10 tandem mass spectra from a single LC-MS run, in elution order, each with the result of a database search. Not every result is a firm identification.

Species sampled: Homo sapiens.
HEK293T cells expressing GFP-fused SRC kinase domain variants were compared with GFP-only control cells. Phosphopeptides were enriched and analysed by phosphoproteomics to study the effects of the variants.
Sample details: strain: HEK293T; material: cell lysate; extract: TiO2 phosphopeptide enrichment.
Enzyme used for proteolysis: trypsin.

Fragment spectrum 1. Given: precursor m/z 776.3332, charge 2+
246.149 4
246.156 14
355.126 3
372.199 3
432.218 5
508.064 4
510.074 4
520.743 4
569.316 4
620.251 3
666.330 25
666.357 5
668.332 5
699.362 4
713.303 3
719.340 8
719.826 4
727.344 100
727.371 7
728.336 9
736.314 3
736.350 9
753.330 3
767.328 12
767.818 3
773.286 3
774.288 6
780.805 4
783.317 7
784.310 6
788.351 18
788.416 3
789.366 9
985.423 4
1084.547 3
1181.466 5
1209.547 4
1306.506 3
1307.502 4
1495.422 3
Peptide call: AGSRPQS(+79.97)PSGDADAR (90%)
Cleavages seen: 4 of 14
Source protein: Kelch repeat and BTB domain-containing protein 11 (KBTBD11, O94819)
Precursor neutral mass: 1550.652 Da
Fragment assignments:
246.149 4 ?
246.156 14 y(2)+
355.126 3 ?
372.199 3 b(4)+
432.218 5 y(4)+
508.064 4 ?
510.074 4 ?
520.743 4 ?
569.316 4 ?
620.251 3 ?
666.330 25 b(7)-H3PO4+
666.357 5 ?
668.332 5 ?
699.362 4 ?
713.303 3 ?
719.340 8 ?
719.826 4 ?
727.344 100 precursor-H3PO4++
727.371 7 ?
728.336 9 ?
736.314 3 ?
736.350 9 ?
753.330 3 ?
767.328 12 precursor-H2O++
767.818 3 precursor-NH3++
773.286 3 ?
774.288 6 ?
780.805 4 ?
783.317 7 ?
784.310 6 ?
788.351 18 y(8)+
788.416 3 ?
789.366 9 ?
985.423 4 y(10)-H3PO4+
1084.547 3 ?
1181.466 5 ?
1209.547 4 ?
1306.506 3 b(13)+
1307.502 4 b(13)+ M+1
1495.422 3 ?

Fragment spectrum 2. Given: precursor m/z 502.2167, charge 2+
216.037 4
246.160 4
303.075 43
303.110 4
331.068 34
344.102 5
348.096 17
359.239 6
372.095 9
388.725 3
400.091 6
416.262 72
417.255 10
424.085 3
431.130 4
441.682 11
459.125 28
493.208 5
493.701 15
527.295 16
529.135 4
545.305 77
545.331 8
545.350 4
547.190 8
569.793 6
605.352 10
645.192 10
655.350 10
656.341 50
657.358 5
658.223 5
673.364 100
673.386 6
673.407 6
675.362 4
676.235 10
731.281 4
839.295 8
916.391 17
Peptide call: SY(+79.97)QEGLAR (99%)
Cleavages seen: 5 of 7
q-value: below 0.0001
Source protein: Protein AAR2 homolog (AAR2, Q9Y312)
Precursor neutral mass: 1002.419 Da
Fragment assignments:
216.037 4 ?
246.160 4 ?
303.075 43 a(2)+
303.110 4 ?
331.068 34 b(2)+
344.102 5 internal Y(+79.97)Q-CO
348.096 17 ?
359.239 6 y(3)+
372.095 9 internal Y(+79.97)Q
388.725 3 ?
400.091 6 ?
416.262 72 y(4)+
417.255 10 ?
424.085 3 ?
431.130 4 a(3)+
441.682 11 ?
459.125 28 b(3)+
493.208 5 precursor-H2O++
493.701 15 precursor-NH3++
527.295 16 y(5)-H2O+
529.135 4 ?
545.305 77 y(5)+
545.331 8 ?
545.350 4 ?
547.190 8 ?
569.793 6 ?
605.352 10 ?
645.192 10 b(5)+
655.350 10 y(6)-H2O+
656.341 50 y(6)-NH3+
657.358 5 ?
658.223 5 ?
673.364 100 y(6)+
673.386 6 ?
673.407 6 ?
675.362 4 ?
676.235 10 ?
731.281 4 ?
839.295 8 ?
916.391 17 y(7)+

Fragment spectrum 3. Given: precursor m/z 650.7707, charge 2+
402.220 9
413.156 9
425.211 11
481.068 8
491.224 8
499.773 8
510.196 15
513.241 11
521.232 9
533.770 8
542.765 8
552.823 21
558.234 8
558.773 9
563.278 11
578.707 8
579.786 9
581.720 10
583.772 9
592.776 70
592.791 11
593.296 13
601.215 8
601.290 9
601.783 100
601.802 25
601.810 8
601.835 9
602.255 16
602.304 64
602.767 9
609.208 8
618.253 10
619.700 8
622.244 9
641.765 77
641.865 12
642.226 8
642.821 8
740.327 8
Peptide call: EGSGGGT(+79.97)LHSYR (30%); EGS(+79.97)GGGTLHSYR (15%); EGSGGGTLHS(+79.97)YR (10%)
Precursor neutral mass: 1299.527 Da
Fragment assignments (top candidate):
402.220 9 ?
413.156 9 ?
425.211 11 y(3)+
481.068 8 ?
491.224 8 ?
499.773 8 ?
510.196 15 ?
513.241 11 ?
521.232 9 ?
533.770 8 ?
542.765 8 ?
552.823 21 ?
558.234 8 ?
558.773 9 ?
563.278 11 ?
578.707 8 ?
579.786 9 ?
581.720 10 ?
583.772 9 ?
592.776 70 ?
592.791 11 ?
593.296 13 ?
601.215 8 ?
601.290 9 ?
601.783 100 precursor-H3PO4++
601.802 25 ?
601.810 8 ?
601.835 9 ?
602.255 16 ?
602.304 64 ?
602.767 9 ?
609.208 8 ?
618.253 10 ?
619.700 8 ?
622.244 9 ?
641.765 77 precursor-H2O++
641.865 12 ?
642.226 8 ?
642.821 8 ?
740.327 8 ?

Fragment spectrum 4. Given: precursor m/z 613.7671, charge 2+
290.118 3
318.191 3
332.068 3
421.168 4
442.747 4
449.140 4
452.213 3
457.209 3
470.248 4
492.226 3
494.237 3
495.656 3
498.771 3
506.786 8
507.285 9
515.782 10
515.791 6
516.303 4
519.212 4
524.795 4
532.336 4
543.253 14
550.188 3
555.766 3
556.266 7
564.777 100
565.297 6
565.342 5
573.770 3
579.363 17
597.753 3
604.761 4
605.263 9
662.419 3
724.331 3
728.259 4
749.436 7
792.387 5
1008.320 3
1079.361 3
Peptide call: T(+79.97)PTS(+79.97)TPVHVK (40%); T(+79.97)PTST(+79.97)PVHVK (35%); T(+79.97)PT(+79.97)STPVHVK (5%)
Precursor neutral mass: 1225.520 Da
Fragment assignments (top candidate):
290.118 3 ?
318.191 3 ?
332.068 3 ?
421.168 4 ?
442.747 4 ?
449.140 4 b(4)-H3PO4+
452.213 3 ?
457.209 3 ?
470.248 4 ?
492.226 3 ?
494.237 3 ?
495.656 3 ?
498.771 3 ?
506.786 8 ?
507.285 9 ?
515.782 10 ?
515.791 6 ?
516.303 4 ?
519.212 4 ?
524.795 4 ?
532.336 4 ?
543.253 14 ?
550.188 3 b(5)-H3PO4+
555.766 3 ?
556.266 7 ?
564.777 100 precursor-H3PO4++
565.297 6 ?
565.342 5 ?
573.770 3 ?
579.363 17 y(5)+
597.753 3 ?
604.761 4 precursor-H2O++
605.263 9 precursor-NH3++
662.419 3 ?
724.331 3 ?
728.259 4 ?
749.436 7 y(7)-H3PO4+
792.387 5 ?
1008.320 3 ?
1079.361 3 ?

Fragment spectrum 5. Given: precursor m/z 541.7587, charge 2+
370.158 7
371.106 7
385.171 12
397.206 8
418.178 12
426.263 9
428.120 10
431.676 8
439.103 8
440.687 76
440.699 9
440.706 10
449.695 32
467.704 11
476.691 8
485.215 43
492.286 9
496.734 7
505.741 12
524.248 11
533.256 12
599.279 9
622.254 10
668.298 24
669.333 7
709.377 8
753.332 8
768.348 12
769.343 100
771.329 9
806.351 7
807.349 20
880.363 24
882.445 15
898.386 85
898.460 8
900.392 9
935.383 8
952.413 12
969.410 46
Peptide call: LAETY(+79.97)LHR (95%)
Cleavages seen: 5 of 7
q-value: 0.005
Source protein: Probable ATP-dependent RNA helicase DDX6 (DDX6, P26196)
Precursor neutral mass: 1081.503 Da
Fragment assignments:
370.158 7 ?
371.106 7 ?
385.171 12 y(5)++
397.206 8 b(4)-H2O+
418.178 12 ?
426.263 9 ?
428.120 10 ?
431.676 8 ?
439.103 8 ?
440.687 76 y(6)-H2O++
440.699 9 ?
440.706 10 ?
449.695 32 y(6)++
467.704 11 ?
476.691 8 y(7)-NH3++
485.215 43 y(7)++
492.286 9 ?
496.734 7 ?
505.741 12 ?
524.248 11 ?
533.256 12 ?
599.279 9 ?
622.254 10 ?
668.298 24 y(4)+
669.333 7 ?
709.377 8 ?
753.332 8 b(6)-H2O+
768.348 12 ?
769.343 100 y(5)+
771.329 9 b(6)+
806.351 7 ?
807.349 20 ?
880.363 24 y(6)-H2O+
882.445 15 ?
898.386 85 y(6)+
898.460 8 ?
900.392 9 ?
935.383 8 ?
952.413 12 ?
969.410 46 y(7)+

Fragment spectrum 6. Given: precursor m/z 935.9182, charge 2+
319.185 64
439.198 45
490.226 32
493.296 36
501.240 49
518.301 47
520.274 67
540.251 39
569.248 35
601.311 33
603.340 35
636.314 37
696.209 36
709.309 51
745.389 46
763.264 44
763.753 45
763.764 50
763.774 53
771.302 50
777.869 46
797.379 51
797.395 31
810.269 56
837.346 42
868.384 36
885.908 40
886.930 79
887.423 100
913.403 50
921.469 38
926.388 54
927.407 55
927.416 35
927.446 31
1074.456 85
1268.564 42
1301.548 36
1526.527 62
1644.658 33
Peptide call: KVYENYPTY(+79.97)DLTER (50%); KVYENYPT(+79.97)YDLTER (10%)
Precursor neutral mass: 1869.822 Da
Fragment assignments (top candidate):
319.185 64 ?
439.198 45 ?
490.226 32 ?
493.296 36 ?
501.240 49 ?
518.301 47 y(4)+
520.274 67 b(4)+
540.251 39 ?
569.248 35 ?
601.311 33 ?
603.340 35 ?
636.314 37 ?
696.209 36 ?
709.309 51 ?
745.389 46 ?
763.264 44 ?
763.753 45 ?
763.764 50 ?
763.774 53 ?
771.302 50 ?
777.869 46 ?
797.379 51 b(6)+
797.395 31 ?
810.269 56 ?
837.346 42 ?
868.384 36 ?
885.908 40 ?
886.930 79 precursor-H3PO4++
887.423 100 precursor-H3PO4++ M+1
913.403 50 ?
921.469 38 ?
926.388 54 ?
927.407 55 precursor-NH3++
927.416 35 ?
927.446 31 ?
1074.456 85 y(8)+
1268.564 42 ?
1301.548 36 ?
1526.527 62 ?
1644.658 33 ?

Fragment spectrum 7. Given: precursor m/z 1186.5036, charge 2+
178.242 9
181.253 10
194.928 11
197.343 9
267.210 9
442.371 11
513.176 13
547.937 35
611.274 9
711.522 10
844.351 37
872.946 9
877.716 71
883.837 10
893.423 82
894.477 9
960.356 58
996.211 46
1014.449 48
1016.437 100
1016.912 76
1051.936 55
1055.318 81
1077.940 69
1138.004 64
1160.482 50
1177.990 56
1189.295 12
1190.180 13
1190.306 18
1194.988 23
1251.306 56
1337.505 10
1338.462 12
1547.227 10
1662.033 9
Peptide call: T(+79.97)PAAPASPAAVPSEGS(+79.97)GGSTTGWR (10%); T(+79.97)PAAPASPAAVPS(+79.97)EGSGGSTTGWR (10%); T(+79.97)PAAPAS(+79.97)PAAVPSEGSGGSTTGWR (5%); T(+79.97)PAAPASPAAVPSEGSGGS(+79.97)TTGWR (5%)
Precursor neutral mass: 2370.993 Da
Fragment assignments (top candidate):
178.242 9 ?
181.253 10 ?
194.928 11 ?
197.343 9 ?
267.210 9 ?
442.371 11 ?
513.176 13 ?
547.937 35 ?
611.274 9 ?
711.522 10 ?
844.351 37 b(9)+
872.946 9 ?
877.716 71 ?
883.837 10 ?
893.423 82 ?
894.477 9 ?
960.356 58 ?
996.211 46 ?
1014.449 48 b(11)+
1016.437 100 ?
1016.912 76 ?
1051.936 55 ?
1055.318 81 ?
1077.940 69 ?
1138.004 64 ?
1160.482 50 ?
1177.990 56 precursor-NH3++
1189.295 12 ?
1190.180 13 ?
1190.306 18 ?
1194.988 23 ?
1251.306 56 ?
1337.505 10 ?
1338.462 12 ?
1547.227 10 ?
1662.033 9 ?

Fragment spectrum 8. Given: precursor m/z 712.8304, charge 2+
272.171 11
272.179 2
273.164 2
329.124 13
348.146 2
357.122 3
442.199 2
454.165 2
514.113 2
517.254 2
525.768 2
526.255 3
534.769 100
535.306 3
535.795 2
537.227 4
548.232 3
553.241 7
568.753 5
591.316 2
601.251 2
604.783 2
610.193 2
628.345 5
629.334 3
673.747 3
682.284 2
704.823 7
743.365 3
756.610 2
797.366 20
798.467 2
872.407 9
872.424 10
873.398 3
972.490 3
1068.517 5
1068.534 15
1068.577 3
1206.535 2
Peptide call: Y(+79.97)IPVEDLQDPR (99%)
Cleavages seen: 7 of 10
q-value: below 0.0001
Source protein: Histone-lysine N-methyltransferase SETD1A (SETD1A, O15047)
Precursor neutral mass: 1423.646 Da
Fragment assignments:
272.171 11 y(2)+
272.179 2 ?
273.164 2 ?
329.124 13 a(2)+
348.146 2 ?
357.122 3 b(2)+
442.199 2 ?
454.165 2 b(3)+
514.113 2 ?
517.254 2 ?
525.768 2 y(9)-H2O++
526.255 3 y(9)-NH3++
534.769 100 y(9)++
535.306 3 ?
535.795 2 ?
537.227 4 ?
548.232 3 ?
553.241 7 b(4)+
568.753 5 ?
591.316 2 y(10)++
601.251 2 ?
604.783 2 ?
610.193 2 ?
628.345 5 y(5)+
629.334 3 ?
673.747 3 ?
682.284 2 b(5)+
704.823 7 ?
743.365 3 y(6)+
756.610 2 ?
797.366 20 ?
798.467 2 ?
872.407 9 y(7)+
872.424 10 ?
873.398 3 ?
972.490 3 ?
1068.517 5 ?
1068.534 15 y(9)+
1068.577 3 ?
1206.535 2 ?

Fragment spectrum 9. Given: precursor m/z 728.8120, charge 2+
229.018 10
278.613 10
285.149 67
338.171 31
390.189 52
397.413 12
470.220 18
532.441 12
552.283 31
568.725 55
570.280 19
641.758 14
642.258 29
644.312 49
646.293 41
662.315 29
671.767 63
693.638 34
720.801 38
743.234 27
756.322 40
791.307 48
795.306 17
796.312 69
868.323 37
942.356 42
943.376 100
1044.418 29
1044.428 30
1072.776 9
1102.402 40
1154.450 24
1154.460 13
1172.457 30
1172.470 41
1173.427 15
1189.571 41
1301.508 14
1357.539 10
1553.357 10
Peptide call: VGQETFY(+79.97)DVYR (90%)
Cleavages seen: 4 of 10
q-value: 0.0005
Source protein: Ubiquinol-cytochrome c reductase complex assembly factor 5 (UQCC5, Q8WVI0)
Precursor neutral mass: 1455.609 Da
Fragment assignments:
229.018 10 ?
278.613 10 ?
285.149 67 ?
338.171 31 ?
390.189 52 ?
397.413 12 ?
470.220 18 ?
532.441 12 ?
552.283 31 y(4)+
568.725 55 ?
570.280 19 ?
641.758 14 y(9)-H2O++
642.258 29 y(9)-NH3++
644.312 49 b(6)-H2O+
646.293 41 ?
662.315 29 b(6)+
671.767 63 ?
693.638 34 ?
720.801 38 ?
743.234 27 ?
756.322 40 ?
791.307 48 ?
795.306 17 y(5)+
796.312 69 ?
868.323 37 ?
942.356 42 ?
943.376 100 ?
1044.418 29 ?
1044.428 30 ?
1072.776 9 ?
1102.402 40 b(9)-NH3+
1154.450 24 ?
1154.460 13 y(8)-H2O+
1172.457 30 ?
1172.470 41 y(8)+
1173.427 15 ?
1189.571 41 ?
1301.508 14 ?
1357.539 10 y(10)+
1553.357 10 ?

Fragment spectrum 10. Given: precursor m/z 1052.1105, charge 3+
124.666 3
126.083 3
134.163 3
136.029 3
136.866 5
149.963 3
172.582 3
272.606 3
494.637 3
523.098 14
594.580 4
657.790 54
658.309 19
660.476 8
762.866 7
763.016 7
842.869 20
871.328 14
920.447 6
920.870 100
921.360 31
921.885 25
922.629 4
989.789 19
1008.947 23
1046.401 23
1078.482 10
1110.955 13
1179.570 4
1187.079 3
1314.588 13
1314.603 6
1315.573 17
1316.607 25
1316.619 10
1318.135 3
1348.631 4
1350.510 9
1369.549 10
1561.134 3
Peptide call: unidentified
Precursor neutral mass: 3153.310 Da